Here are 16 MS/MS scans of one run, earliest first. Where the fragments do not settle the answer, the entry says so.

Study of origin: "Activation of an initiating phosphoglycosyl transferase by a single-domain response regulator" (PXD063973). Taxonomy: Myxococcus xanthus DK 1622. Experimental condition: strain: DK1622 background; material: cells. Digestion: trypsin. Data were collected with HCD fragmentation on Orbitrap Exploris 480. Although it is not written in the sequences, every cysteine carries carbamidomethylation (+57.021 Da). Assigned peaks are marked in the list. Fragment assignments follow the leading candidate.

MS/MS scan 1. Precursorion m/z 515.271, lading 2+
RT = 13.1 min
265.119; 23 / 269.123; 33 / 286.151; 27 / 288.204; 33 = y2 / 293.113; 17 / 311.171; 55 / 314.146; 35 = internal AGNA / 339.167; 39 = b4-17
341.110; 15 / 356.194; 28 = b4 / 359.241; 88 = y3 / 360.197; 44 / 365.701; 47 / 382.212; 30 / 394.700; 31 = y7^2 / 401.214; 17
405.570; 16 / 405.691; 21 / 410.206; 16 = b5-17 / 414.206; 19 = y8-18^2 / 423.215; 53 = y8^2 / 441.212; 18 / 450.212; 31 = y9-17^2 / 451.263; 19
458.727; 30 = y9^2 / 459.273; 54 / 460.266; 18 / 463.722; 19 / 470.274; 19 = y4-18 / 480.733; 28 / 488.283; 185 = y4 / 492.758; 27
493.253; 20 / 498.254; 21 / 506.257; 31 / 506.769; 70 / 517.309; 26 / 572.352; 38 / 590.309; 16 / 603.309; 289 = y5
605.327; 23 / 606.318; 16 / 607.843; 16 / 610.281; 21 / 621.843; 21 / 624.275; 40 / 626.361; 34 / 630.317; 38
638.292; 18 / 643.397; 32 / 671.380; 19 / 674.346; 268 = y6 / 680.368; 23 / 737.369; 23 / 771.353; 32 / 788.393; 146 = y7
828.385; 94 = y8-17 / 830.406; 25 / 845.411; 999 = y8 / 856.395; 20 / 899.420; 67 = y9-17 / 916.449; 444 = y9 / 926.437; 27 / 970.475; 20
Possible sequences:
1. LAGNADEAIR: 0.99
Chemical formula: C42H72N14O16; Calculated mass: 1028.5251 Da; Intensity explained: 71%; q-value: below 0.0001

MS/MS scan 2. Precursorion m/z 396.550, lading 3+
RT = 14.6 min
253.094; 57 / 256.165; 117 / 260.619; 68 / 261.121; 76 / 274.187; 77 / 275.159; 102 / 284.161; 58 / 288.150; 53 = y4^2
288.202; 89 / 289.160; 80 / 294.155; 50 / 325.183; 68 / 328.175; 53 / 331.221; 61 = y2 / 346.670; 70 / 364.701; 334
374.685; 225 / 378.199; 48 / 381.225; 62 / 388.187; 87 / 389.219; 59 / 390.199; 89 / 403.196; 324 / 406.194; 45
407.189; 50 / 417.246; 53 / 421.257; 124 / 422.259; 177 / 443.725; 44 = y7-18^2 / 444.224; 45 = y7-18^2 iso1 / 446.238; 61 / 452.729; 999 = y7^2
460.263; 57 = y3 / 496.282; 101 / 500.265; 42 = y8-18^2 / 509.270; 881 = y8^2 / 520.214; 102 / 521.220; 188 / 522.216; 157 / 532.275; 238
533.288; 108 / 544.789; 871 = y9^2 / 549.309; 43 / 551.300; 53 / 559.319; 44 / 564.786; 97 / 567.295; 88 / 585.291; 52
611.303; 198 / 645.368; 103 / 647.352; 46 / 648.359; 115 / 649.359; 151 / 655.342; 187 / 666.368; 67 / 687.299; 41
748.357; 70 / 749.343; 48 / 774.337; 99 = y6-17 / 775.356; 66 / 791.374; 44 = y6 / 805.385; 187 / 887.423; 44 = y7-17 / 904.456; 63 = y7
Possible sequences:
1. VAILSEDERR: 0.99
Chemical formula: C49H86N16O18; Calculated mass: 1186.6306 Da; Intensity explained: 39%; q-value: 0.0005

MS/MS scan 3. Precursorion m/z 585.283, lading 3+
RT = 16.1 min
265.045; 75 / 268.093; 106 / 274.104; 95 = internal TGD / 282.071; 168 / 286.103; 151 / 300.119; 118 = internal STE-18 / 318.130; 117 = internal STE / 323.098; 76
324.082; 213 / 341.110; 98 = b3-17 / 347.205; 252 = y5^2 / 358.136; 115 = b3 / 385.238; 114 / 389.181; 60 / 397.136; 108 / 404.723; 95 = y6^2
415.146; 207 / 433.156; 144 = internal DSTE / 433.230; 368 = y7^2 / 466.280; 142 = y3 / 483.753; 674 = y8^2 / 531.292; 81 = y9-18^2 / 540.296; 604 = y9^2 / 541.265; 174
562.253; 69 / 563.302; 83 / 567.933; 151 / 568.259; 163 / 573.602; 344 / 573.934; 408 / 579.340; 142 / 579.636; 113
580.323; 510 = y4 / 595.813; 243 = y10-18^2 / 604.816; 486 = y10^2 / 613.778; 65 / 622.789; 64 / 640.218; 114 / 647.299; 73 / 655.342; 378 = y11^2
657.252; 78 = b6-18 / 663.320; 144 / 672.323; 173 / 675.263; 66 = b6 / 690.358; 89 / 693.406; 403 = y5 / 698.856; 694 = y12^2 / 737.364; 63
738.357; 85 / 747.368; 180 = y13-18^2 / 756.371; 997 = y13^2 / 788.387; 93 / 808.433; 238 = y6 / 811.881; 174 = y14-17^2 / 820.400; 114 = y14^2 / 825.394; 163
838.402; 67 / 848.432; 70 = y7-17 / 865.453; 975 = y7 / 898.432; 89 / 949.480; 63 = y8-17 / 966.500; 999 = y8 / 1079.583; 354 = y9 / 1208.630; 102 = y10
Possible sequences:
1. NQDSTELTGDINYRK: 0.99
Chemical formula: C72H116N22O29; Calculated mass: 1752.8279 Da; Intensity explained: 70%; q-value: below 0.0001

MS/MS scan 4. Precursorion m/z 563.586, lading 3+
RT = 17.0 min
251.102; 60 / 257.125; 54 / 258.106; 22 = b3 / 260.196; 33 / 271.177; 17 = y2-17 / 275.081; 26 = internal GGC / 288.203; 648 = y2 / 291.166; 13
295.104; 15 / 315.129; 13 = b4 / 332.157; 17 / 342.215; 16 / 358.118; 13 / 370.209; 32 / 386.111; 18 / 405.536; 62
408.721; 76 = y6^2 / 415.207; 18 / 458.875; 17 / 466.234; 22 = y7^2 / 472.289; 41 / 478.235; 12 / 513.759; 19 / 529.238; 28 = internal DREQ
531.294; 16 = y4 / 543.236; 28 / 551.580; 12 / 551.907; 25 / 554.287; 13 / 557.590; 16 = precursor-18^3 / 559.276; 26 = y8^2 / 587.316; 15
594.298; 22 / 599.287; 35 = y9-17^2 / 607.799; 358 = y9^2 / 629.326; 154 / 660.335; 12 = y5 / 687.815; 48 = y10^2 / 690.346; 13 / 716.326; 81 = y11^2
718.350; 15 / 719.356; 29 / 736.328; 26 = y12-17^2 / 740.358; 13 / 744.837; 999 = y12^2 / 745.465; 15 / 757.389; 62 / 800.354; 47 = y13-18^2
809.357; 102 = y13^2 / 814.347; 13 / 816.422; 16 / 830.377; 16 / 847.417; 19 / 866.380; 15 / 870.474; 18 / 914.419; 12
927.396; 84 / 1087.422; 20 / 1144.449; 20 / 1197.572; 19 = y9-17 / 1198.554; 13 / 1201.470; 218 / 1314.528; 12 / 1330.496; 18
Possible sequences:
1. AEGGCPWDREQDLR: 0.99
Chemical formula: C69H105N23O25S; Calculated mass: 1687.7373 Da; Intensity explained: 66%; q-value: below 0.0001
Probably co-isolated: AANLQPEDLR (2+, m/z 563.80): b3 257.125, b4 370.209, y5 629.326, y6 757.389, y7 870.474

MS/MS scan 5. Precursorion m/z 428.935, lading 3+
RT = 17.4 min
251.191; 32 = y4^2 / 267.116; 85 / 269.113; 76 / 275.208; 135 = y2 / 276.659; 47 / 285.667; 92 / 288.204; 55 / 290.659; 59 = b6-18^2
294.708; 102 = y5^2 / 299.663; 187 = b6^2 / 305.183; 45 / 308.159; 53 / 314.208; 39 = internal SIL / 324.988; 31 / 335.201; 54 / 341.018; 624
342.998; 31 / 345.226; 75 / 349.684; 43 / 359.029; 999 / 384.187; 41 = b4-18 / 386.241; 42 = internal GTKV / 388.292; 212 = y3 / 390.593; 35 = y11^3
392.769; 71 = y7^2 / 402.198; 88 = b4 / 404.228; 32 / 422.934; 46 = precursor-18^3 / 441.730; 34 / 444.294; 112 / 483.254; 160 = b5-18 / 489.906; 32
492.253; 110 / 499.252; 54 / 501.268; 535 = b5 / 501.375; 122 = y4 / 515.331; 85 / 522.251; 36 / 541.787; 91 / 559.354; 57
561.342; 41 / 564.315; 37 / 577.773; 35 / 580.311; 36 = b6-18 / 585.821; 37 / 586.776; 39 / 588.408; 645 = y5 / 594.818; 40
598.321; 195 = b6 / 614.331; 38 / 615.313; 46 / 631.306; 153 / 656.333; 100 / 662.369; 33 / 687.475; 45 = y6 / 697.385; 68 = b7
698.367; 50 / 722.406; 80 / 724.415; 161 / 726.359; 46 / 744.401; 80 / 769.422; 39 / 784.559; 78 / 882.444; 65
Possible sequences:
1. DGTKVPVSILKK: 0.99
Chemical formula: C58H105N15O17; Calculated mass: 1283.7813 Da; Intensity explained: 41%; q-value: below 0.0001
Probably co-isolated: KGTAPSNLAVIGR (3+, m/z 428.59): y3 345.226, y4 444.294, y5 515.331, b7 656.333, b8 769.422

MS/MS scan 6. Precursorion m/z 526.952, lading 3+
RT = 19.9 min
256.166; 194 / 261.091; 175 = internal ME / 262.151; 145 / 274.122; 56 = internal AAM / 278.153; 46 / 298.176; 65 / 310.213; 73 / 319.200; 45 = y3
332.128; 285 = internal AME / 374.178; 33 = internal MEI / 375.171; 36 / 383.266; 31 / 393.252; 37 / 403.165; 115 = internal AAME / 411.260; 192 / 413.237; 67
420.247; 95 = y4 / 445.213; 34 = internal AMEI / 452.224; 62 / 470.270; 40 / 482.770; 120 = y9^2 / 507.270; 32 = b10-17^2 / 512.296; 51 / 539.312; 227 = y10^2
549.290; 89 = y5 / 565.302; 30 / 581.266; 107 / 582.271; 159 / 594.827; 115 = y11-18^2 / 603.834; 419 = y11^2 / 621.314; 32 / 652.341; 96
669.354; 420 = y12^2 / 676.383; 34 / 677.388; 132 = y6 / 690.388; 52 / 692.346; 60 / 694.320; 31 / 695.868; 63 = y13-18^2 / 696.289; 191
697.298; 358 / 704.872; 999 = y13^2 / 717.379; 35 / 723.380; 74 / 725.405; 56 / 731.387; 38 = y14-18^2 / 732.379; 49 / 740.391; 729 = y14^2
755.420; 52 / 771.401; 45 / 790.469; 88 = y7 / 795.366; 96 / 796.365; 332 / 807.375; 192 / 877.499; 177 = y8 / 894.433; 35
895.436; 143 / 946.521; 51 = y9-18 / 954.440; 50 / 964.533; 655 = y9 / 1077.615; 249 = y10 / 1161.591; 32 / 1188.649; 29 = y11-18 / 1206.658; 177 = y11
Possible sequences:
1. VAAMEISSLKETATK: 0.99
Chemical formula: C67H119N17O24S; Calculated mass: 1577.8335 Da; Intensity explained: 63%; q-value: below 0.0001
Probably co-isolated: GVVVDGFDSR (2+, m/z 525.76): b3 256.166, y2 262.151, y5 581.266, y7 795.366, y8 894.433

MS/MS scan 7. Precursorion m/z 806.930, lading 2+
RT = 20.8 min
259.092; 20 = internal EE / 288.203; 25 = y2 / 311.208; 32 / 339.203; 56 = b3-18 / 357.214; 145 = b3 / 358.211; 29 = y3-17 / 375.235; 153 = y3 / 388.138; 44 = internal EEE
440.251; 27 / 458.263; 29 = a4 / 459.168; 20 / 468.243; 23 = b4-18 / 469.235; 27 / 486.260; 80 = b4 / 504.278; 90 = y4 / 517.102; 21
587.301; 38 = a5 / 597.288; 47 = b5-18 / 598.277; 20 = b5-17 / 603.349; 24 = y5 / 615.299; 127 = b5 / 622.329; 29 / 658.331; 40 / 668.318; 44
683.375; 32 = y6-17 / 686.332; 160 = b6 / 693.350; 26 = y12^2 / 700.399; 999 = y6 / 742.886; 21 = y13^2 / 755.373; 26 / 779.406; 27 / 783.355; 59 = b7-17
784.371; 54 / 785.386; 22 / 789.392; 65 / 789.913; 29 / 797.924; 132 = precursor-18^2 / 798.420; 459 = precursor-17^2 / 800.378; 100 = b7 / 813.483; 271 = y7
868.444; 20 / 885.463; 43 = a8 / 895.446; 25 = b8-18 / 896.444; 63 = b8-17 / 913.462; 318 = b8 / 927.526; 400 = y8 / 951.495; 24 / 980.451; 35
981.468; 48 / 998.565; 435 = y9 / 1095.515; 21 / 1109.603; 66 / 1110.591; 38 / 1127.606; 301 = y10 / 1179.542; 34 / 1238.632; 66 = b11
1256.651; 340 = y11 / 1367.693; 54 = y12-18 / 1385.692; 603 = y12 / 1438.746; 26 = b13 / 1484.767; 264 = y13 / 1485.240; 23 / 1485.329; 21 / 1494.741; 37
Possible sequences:
1. KVEEEANLPVESLR: 0.99
Chemical formula: C69H117N19O25; Calculated mass: 1611.8468 Da; Intensity explained: 88%; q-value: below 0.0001

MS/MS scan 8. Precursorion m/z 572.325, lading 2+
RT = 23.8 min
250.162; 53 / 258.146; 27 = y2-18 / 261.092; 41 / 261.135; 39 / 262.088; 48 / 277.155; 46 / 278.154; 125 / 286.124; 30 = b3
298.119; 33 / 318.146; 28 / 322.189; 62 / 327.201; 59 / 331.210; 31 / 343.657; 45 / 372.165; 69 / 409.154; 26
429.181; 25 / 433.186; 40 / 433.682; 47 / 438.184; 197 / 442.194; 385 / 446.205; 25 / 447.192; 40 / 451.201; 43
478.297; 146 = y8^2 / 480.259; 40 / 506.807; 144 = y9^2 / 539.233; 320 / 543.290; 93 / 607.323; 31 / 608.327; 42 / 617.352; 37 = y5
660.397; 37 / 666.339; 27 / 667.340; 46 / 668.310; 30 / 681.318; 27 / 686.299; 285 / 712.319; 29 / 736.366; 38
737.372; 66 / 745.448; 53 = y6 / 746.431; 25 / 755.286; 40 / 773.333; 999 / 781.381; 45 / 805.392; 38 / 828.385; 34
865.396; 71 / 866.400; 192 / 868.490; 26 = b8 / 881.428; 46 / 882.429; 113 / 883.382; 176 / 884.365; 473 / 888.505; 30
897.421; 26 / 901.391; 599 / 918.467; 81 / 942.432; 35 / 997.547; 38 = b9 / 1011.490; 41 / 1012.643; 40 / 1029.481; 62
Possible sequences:
1. MGPLKDLLEK: 0.90
Chemical formula: C51H90N12O15S; Calculated mass: 1142.6369 Da; Intensity explained: 8%; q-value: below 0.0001

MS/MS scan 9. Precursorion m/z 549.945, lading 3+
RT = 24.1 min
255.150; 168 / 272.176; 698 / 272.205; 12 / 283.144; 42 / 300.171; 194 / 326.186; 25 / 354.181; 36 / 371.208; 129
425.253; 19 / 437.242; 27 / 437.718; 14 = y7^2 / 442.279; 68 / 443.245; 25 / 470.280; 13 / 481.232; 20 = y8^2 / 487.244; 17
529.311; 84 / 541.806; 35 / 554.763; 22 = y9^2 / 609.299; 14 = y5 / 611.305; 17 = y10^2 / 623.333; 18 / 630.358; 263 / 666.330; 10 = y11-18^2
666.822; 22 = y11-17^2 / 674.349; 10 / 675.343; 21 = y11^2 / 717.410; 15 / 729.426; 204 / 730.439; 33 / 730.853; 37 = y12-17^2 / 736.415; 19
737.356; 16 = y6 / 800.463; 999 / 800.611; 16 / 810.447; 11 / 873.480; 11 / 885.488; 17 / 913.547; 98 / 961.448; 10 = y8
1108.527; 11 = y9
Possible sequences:
1. GIQQLFSHQAEAYR: 0.90
Chemical formula: C73H110N22O22; Calculated mass: 1646.8165 Da; Intensity explained: 6%; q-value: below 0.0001
Probably co-isolated: WIAVTSPVAR (2+, m/z 550.32): b2 300.171, b3 371.208, y4 442.279, b4 470.280, y5 529.311, y6 630.358, y7 729.426, y8 800.463, y9 913.547

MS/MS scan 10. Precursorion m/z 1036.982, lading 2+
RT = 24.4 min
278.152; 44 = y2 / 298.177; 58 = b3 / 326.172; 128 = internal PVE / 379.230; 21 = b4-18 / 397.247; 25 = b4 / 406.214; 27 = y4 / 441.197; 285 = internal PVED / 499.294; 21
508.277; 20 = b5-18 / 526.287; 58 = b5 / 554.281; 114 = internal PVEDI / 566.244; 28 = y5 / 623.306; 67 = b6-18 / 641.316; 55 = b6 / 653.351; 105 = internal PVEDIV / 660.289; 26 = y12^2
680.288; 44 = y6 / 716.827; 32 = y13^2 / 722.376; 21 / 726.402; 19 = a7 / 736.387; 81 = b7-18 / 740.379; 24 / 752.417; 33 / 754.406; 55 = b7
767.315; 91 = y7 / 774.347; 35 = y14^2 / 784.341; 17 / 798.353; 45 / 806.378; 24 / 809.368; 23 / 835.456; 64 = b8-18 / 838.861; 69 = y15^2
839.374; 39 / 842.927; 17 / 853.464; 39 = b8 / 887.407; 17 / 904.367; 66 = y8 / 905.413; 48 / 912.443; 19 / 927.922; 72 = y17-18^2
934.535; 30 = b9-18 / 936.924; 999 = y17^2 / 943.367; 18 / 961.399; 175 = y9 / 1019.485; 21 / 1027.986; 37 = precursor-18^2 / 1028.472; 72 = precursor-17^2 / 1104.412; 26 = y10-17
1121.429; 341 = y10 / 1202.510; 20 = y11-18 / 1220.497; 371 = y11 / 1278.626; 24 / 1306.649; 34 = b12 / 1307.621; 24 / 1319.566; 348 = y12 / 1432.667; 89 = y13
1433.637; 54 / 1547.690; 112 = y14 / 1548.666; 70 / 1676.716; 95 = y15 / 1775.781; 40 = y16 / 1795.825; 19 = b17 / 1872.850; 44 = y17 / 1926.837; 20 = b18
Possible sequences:
1. SLPVEDIVVCGHSNCGAMK: 0.99
Chemical formula: C85H141N25O29S3; Calculated mass: 2071.9489 Da; Intensity explained: 89%; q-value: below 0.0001

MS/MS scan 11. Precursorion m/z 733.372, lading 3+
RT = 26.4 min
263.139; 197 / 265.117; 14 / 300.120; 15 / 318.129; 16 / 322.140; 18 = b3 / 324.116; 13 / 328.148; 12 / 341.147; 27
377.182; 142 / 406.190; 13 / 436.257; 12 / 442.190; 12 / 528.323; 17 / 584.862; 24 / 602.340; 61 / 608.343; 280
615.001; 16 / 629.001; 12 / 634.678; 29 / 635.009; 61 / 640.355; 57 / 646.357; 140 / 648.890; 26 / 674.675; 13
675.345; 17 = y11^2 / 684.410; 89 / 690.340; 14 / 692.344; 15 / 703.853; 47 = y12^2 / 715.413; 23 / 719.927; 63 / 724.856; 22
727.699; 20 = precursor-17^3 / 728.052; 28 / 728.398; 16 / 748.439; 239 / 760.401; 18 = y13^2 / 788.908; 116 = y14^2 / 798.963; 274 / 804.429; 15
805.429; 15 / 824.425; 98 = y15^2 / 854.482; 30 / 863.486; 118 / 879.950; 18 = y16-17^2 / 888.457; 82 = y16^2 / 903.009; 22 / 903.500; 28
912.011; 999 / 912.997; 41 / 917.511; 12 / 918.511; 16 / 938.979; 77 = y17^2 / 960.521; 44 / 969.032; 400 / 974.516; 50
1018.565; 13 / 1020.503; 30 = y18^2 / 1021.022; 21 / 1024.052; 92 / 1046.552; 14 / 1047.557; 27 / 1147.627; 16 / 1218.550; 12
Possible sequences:
1. SAYTQAGLGTEEALRQEFAR: 0.90
Chemical formula: C94H148N28O33; Calculated mass: 2197.0764 Da; Intensity explained: 12%; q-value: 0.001

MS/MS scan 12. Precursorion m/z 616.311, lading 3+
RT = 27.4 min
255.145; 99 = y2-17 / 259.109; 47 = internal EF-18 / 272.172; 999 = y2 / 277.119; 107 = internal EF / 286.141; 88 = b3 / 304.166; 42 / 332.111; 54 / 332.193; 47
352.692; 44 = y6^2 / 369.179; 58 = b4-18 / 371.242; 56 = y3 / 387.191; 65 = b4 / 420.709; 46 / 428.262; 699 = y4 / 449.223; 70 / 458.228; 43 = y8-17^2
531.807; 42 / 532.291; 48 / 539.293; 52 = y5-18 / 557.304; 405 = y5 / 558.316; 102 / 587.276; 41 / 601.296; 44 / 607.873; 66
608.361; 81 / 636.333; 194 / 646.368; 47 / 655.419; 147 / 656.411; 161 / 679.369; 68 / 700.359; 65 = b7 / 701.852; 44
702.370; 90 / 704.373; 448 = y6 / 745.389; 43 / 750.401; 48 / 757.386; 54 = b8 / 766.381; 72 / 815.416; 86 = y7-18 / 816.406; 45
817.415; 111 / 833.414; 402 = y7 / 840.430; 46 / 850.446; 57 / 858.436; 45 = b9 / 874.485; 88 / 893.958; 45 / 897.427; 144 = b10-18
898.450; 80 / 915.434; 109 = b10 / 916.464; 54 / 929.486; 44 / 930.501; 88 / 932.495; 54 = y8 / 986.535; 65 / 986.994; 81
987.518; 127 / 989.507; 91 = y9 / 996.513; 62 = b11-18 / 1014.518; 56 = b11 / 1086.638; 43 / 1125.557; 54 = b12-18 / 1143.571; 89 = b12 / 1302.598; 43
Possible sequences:
1. IGDTLAEGTGVEFEGVPR: 0.99
Chemical formula: C80H127N21O29; Calculated mass: 1845.9109 Da; Intensity explained: 63%; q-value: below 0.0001

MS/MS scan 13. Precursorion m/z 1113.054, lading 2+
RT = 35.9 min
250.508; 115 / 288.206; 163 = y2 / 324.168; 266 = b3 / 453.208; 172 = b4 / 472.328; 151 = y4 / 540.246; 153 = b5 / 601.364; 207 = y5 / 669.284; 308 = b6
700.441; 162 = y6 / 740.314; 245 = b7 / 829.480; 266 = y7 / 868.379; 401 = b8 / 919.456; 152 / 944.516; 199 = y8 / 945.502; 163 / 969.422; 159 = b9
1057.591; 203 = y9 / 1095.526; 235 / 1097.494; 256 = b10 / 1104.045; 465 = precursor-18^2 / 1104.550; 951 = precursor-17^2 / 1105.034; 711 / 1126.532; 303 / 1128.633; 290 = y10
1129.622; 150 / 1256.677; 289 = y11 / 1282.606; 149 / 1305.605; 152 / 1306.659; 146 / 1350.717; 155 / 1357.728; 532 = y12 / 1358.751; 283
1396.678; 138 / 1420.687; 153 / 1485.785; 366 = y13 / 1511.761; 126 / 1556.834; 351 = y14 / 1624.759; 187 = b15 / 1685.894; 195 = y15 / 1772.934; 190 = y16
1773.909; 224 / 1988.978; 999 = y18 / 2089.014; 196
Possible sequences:
1. HVSESEAQTQALDEVEALLR: 0.99
Chemical formula: C93H153N27O36; Calculated mass: 2224.0972 Da; Intensity explained: 70%; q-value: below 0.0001

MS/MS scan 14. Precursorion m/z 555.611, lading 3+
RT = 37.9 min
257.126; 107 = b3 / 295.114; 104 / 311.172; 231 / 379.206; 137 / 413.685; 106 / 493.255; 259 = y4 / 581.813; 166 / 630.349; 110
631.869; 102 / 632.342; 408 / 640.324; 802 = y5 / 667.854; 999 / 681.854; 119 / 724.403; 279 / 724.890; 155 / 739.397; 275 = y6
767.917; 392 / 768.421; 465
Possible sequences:
1. GAQPDWGTLVFNFGR: 0.90
Chemical formula: C77H109N21O21; Calculated mass: 1663.8107 Da; Intensity explained: 28%; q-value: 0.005

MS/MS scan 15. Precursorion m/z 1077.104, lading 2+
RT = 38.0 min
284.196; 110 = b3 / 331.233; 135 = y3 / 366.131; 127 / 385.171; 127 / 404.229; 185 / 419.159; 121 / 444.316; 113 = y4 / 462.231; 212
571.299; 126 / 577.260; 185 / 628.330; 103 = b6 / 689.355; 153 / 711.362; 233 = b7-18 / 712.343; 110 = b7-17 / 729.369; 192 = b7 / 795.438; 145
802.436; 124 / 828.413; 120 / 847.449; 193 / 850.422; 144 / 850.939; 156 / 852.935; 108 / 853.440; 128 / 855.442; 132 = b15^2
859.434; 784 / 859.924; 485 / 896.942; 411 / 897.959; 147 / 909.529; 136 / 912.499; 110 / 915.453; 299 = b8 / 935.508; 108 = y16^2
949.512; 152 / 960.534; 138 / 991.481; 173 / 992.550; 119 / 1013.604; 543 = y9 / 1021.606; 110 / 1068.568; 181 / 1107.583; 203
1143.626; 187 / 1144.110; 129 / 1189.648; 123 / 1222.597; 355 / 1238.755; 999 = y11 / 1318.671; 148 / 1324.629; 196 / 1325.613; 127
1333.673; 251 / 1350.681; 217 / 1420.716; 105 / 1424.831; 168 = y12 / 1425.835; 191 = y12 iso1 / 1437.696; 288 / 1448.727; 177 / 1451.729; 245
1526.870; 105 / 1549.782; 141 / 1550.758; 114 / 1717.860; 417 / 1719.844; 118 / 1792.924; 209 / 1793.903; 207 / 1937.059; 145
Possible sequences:
1. AVLSEQTWPKPPIFDLIAK: 0.90
Chemical formula: C103H161N23O27; Calculated mass: 2152.1932 Da; Intensity explained: 27%; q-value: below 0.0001
Probably co-isolated: YDSAPATDGSGTALGWTVAWK (2+, m/z 1077.52): b3 366.131, y3 404.229, y7 847.449, y8 960.534, y17 1717.860

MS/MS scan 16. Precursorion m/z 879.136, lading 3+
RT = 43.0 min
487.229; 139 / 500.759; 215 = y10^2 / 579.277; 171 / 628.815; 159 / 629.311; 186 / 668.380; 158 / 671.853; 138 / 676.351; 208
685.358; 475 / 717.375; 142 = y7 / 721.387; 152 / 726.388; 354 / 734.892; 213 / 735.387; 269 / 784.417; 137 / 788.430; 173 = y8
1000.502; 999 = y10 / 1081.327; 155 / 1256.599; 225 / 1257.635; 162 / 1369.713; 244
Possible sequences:
1. GPDTLLILDVLNAAGTAPDAGTTPSVR: 0.60
2. another sequence or form: 0.40